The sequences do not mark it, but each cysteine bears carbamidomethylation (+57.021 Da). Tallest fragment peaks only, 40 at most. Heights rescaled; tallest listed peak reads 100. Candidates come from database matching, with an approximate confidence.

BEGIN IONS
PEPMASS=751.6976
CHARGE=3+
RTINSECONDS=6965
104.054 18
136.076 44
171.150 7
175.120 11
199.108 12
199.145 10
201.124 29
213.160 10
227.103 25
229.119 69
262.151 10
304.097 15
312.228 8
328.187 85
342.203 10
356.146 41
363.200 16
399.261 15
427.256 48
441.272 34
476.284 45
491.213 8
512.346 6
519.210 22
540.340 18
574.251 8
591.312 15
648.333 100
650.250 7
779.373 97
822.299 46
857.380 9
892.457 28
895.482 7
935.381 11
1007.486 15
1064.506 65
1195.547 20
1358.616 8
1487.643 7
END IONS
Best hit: VEVVIPEEYMGDIMGDITSR [99%]
Explained intensity: 92%
Observed mass: 2252.071 Da
Residues whose order the peaks leave open: V1-E2, P6-E7
Assigned peaks: immonium M = 104.054 | immonium Y = 136.076 | internal VV-CO = 171.150 | y1 = 175.120 | internal PE-CO = 199.108 | internal VV = 199.145 | a2 = 201.124 | internal VI = 213.160 | internal PE = 227.103 | b2 = 229.119 | y2 = 262.151 | internal MGD = 304.097 | internal VVI = 312.228 | b3 = 328.187 | internal PEE = 356.146 | y3 = 363.200 | a4 = 399.261 | b4 = 427.256 | internal EVVI = 441.272 | y4 = 476.284 | a5 = 512.346 | internal PEEY = 519.210 | b5 = 540.340 | y5 = 591.312 | y6 = 648.333 | internal PEEYM = 650.250 | y7 = 779.373 | y15(2+) = 857.380 | y8 = 892.457 | b8 = 895.482 | y9 = 1007.486 | y10 = 1064.506 | y11 = 1195.547 | y12 = 1358.616 | y13 = 1487.643

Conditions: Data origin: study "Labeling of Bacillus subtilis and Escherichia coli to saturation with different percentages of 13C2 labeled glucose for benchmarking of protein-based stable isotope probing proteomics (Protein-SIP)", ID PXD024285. Species listed for the study: Escherichia coli and Bacillus subtilis subsp. subtilis 6051-HGW. Conditions of this sample: strain: ATCC 6051; material: cells; medium: Bacillus minimal medium with glucose; treatment: glucose-2-13C labeling; dose: 0% 13C2 glucose (natural abundance). Protease: trypsin. Fragmentation was carried out by HCD, with Q Exactive Plus as the instrument.